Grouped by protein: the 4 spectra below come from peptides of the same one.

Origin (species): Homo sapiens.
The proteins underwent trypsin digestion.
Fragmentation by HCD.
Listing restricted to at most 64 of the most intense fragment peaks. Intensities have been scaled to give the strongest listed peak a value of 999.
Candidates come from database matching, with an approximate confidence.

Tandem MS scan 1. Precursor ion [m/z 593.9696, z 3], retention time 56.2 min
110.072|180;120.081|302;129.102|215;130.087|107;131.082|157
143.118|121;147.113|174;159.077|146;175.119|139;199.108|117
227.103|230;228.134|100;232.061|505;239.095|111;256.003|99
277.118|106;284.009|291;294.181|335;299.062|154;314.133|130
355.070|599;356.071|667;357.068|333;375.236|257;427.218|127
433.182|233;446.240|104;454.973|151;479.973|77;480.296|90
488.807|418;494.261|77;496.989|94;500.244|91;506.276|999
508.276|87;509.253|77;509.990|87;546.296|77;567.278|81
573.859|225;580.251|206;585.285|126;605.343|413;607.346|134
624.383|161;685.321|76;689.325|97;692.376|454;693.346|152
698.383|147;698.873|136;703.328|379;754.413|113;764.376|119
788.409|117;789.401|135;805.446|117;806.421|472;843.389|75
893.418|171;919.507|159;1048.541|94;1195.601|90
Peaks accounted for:
175.119  y1
375.236  y3
506.276  y4
605.343  y5
692.376  y6
806.421  y7
919.507  y8
1048.541  y9
1195.601  y10
159.077  b2
585.285  b6
788.409  y7-H2O
789.401  y7-NH3
567.278  b6-H2O
843.389  b8-H2O
131.082  a2
228.134  a3
314.133  int PES
427.218  int PESL
703.328  int PESLFE
120.081  Imm-F
Match: GTPESLFELNSVMTVR
Reliability: firm

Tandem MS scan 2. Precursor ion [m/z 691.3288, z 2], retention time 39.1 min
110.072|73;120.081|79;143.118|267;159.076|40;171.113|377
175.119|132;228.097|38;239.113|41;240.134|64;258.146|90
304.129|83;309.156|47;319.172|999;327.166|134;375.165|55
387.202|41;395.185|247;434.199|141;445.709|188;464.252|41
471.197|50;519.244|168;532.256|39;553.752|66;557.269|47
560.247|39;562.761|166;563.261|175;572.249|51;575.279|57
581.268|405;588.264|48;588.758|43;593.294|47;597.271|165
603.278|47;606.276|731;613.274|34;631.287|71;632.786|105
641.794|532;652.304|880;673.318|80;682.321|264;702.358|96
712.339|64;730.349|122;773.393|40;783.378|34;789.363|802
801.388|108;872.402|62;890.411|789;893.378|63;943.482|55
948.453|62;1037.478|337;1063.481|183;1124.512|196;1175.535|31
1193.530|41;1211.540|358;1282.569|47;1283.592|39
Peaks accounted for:
175.119  y1
319.172  y3
434.199  y4
581.268  y5
652.304  y6
789.363  y7
395.185  y7++
890.411  y8
445.709  y8++
1037.478  y9
519.244  y9++
1124.512  y10
562.761  y10++
1211.540  y11
606.276  y11++
1282.569  y12
641.794  y12++
171.113  b2
258.146  b3
593.294  b6
730.349  b7
801.388  b8
948.453  b9
1063.481  b10
563.261  y5-H2O
872.402  y8-H2O
553.752  y10-H2O++
1193.530  y11-H2O
597.271  y11-H2O++
632.786  y12-H2O++
240.134  b3-H2O
327.166  b4-H2O
575.279  b6-H2O
712.339  b7-H2O
783.378  b8-H2O
143.118  a2
702.358  a7
773.393  a8
682.321  p-H2O++
159.076  int AS
239.113  int TH
471.197  int HAFD
110.072  Imm-H
120.081  Imm-F
Match: VASSFTHAFDGSR
Reliability: firm

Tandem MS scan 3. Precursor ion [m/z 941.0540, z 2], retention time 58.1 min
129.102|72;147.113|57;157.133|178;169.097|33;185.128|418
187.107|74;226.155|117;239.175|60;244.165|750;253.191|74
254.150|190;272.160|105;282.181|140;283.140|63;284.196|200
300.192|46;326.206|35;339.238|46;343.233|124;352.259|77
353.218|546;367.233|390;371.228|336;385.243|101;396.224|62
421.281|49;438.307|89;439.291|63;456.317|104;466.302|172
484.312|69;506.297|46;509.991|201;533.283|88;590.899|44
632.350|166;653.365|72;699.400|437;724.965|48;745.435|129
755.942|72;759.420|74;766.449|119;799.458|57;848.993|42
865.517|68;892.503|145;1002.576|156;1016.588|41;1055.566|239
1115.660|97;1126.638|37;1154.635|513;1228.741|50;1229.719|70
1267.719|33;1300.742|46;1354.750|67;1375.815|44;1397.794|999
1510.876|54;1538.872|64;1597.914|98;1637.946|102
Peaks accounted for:
147.113  y1
244.165  y2
343.233  y3
506.297  y4
653.365  y5
865.517  y7
1002.576  y8
1300.742  y11
1397.794  y12
699.400  y12++
1510.876  y13
755.942  y13++
1597.914  y14
799.458  y14++
848.993  y15++
185.128  b2
284.196  b3
371.228  b4
484.312  b5
766.449  b8
1016.588  b10
1115.660  b11
1228.741  b12
1375.815  b13
1538.872  b14
1637.946  b15
129.102  y1-H2O
226.155  y2-H2O
326.206  y3-NH3
353.218  b4-H2O
466.302  b5-H2O
157.133  a2
456.317  a5
169.097  int PA
187.107  int VS
282.181  int LPA
283.140  int PAN
300.192  int LVS
396.224  int LPAN
533.283  int PANIH
632.350  int PANIHV
Match: ALVSLPANIHVLFYVPK
Reliability: firm

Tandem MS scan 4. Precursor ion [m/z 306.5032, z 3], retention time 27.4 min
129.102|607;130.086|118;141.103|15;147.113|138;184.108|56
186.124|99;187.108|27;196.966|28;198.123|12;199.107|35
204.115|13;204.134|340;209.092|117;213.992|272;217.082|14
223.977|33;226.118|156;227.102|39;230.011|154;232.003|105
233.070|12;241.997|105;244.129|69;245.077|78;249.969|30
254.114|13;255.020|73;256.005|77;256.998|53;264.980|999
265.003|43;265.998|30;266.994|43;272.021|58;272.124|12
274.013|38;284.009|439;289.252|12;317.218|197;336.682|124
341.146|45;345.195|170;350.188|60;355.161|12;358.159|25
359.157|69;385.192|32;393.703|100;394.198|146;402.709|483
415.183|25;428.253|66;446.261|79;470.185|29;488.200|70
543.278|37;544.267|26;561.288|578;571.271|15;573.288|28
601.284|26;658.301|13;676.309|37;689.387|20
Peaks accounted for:
147.113  y1
204.134  y2
317.218  y3
446.261  y4
561.288  y5
689.387  y6
345.195  y6++
402.709  y7++
601.284  b5
129.102  y1-H2O
130.086  y1-NH3
186.124  y2-H2O
187.108  y2-NH3
428.253  y4-H2O
543.278  y5-H2O
544.267  y5-NH3
336.682  y6-NH3++
393.703  y7-H2O++
394.198  y7-NH3++
573.288  a5
358.159  int DEL
359.157  int DKD
415.183  int DELG
488.200  int DKDE
Match: IDKDELGK
Reliability: firm

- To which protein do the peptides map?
  BPI fold-containing family B member 3 (BPIFB3, P59826).

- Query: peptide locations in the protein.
  IDKDELGK (30-37), ALVSLPANIHVLFYVPK (352-368), GTPESLFELNSVMTVR (369-384), VASSFTHAFDGSR (407-419).

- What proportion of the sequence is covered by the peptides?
  Of the 472 residues in the protein, the peptides cover 54, or 11%.